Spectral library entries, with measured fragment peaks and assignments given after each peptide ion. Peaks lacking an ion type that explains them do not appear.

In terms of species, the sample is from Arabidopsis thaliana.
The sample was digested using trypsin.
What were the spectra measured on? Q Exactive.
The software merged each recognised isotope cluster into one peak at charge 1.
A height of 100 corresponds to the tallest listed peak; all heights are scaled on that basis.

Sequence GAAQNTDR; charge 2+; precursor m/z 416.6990
129.066  17% b2
175.119  73% y1
200.103  36% b3
308.146  7% y5-H2O^2+
391.194  17% y3
488.212  9% y4-NH3
505.236  100% y4
616.270  57% y5-NH3
633.296  56% y5
704.334  75% y6
Match probability: 0.99